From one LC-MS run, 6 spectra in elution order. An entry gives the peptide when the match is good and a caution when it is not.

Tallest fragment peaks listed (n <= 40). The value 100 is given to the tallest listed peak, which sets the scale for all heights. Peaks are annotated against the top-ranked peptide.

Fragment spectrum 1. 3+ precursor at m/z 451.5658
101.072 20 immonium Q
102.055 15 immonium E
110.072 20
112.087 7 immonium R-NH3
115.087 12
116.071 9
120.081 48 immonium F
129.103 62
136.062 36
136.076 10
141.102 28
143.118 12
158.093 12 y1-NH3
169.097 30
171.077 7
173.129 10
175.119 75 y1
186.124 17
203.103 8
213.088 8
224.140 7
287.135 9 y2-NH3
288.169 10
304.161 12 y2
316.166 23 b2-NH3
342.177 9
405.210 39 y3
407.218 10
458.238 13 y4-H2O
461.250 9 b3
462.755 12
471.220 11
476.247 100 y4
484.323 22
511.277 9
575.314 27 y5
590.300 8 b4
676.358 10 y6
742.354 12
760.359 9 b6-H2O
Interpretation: [+57.0215]-FKQESTVATER, low, 60%; FK[+57.0215]QESTVATER, very low, 10%; something unlisted, very low, 30%

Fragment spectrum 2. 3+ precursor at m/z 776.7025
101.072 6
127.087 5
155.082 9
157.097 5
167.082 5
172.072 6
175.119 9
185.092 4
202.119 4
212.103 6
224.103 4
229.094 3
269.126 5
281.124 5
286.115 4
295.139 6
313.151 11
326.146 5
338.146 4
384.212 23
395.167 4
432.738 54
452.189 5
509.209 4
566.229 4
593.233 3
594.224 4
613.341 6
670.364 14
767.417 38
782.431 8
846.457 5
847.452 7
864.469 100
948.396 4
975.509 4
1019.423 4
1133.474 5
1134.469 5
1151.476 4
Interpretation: no confident match

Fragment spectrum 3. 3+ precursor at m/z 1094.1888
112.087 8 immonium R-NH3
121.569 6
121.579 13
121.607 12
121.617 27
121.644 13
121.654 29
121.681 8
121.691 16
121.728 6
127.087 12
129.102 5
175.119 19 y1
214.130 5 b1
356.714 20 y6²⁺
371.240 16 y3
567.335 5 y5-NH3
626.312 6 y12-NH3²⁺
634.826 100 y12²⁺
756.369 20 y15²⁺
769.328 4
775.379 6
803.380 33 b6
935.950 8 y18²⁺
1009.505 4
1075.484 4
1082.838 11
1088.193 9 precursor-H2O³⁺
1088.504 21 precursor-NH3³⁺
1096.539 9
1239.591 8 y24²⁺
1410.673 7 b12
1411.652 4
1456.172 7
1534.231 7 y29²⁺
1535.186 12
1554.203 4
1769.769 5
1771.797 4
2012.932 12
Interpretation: [+57.0215]-RPQYSNPPVQGEVMEGADNQGAGEQGRPVR, low, 40%; something unlisted, low, 60%

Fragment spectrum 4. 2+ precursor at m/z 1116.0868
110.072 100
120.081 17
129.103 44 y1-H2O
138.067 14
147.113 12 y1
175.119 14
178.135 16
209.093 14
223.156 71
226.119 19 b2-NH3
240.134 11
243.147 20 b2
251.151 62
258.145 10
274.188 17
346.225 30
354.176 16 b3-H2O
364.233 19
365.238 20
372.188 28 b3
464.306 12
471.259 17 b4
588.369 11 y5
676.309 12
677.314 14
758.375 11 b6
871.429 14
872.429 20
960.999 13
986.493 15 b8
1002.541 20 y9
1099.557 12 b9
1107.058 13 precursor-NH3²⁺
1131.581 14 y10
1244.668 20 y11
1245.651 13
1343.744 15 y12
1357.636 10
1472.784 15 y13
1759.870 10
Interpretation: NKEVTWEVLEGEVEKEALK as its M+1 isotope, high, 99%
Monoisotopic mass: 2229.1529 Da

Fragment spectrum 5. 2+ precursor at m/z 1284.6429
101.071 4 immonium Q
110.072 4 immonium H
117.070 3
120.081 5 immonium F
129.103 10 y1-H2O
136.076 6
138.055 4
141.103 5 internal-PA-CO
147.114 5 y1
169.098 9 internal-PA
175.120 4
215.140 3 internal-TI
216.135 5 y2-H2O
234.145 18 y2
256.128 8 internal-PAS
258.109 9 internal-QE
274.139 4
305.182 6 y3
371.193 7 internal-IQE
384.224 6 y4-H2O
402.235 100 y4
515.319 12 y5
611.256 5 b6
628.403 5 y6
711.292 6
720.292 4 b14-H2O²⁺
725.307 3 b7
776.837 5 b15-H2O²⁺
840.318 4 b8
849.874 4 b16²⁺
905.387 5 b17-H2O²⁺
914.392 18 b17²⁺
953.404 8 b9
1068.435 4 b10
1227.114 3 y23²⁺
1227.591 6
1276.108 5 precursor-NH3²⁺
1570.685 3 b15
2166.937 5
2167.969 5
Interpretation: N[+0.9840]GPGFHNDIDSNSTIQEILIPASK, fairly high, 95%
Monoisotopic mass: 2567.2504 Da
Precursor mass error: +8.1 ppm

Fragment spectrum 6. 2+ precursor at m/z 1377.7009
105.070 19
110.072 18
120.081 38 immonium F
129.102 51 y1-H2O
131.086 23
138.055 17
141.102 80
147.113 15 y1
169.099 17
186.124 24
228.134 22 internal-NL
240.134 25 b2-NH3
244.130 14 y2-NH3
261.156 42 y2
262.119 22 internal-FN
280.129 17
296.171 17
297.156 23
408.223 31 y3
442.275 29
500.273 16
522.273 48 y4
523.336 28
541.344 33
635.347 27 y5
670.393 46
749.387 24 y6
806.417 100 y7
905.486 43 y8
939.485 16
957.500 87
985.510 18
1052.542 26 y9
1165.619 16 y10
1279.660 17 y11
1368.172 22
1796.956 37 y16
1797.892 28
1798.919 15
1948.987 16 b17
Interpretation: KQK[+58.0055]VEGTEPTTAFNLFVGNLNFNK, medium, 65%; something unlisted, very low, 35%

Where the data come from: The study covers Escherichia coli and Homo sapiens. The study presents Orthogonal Organic Phase Separation (OOPS), a method that enriches RNA-binding proteins from the interface of an acid guanidinium-phenol-chloroform extraction, for proteomics. It is applied to human cell lines and E. coli, including UV-crosslinked versus non-crosslinked samples and a cell-cycle arrest model. Sample conditions: strain: HEK-293; material: cells; method: Q Exactive, data-dependent HCD, unlabeled. Digestion of the proteins employed trypsin. The method of fragmentation was HCD.